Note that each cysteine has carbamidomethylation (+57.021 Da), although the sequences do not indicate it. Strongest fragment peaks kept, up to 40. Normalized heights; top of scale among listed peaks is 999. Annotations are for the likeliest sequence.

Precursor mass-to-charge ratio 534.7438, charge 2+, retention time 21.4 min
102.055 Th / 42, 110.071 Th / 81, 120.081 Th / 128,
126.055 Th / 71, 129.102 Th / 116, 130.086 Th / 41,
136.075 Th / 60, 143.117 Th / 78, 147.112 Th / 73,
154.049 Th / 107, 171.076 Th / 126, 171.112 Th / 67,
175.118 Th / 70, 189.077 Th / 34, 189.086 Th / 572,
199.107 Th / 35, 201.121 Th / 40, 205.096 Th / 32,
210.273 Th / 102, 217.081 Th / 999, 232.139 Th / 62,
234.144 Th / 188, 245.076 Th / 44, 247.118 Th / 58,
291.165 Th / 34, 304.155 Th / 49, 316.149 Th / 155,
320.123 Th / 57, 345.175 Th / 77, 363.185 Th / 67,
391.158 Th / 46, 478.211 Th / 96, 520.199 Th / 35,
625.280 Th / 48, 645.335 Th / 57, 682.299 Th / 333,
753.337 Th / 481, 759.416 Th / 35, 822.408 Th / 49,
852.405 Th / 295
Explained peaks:
147.112	y1 +K
234.144	y2 +S
363.185	y3 +Q[Deamidated]
478.211	y4 +D
625.280	y5 +F
682.299	y6 +G
753.337	y7 +A
852.405	y8 +V
217.081	b2 +SE
316.149	b3 +V
129.102	y1-18
130.086	y1-17
345.175	y3-18
189.086	a2
143.117	VA-28 internal
171.112	VA internal
205.096	GF internal
245.076	DQ[Deamidated] internal
320.123	GFD internal
391.158	AGFD internal
102.055	imm E
120.081	imm F
Peptide call: SEVAGFDQ[Deamidated]SK
Assignment confidence: 99%
Alternatives: none close
Mods: deamidation on Q8; Error: -3.8 ppm; Source protein: Microtubule-associated protein futsch-like (LOC116298974, A0A6P8ICI1); Observed mass: 1067.473 Da; Order not fixed by the main ion series: S1-E2

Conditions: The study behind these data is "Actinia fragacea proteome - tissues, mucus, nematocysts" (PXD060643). The sample derives from Actinia fragacea. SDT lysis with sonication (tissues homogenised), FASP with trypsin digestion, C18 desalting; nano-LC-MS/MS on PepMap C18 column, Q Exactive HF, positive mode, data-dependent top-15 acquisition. Recorded for this sample: extract: SDT buffer protein extract, trypsin digest. The digesting enzyme was trypsin. Acquisition: HCD on Q Exactive HF.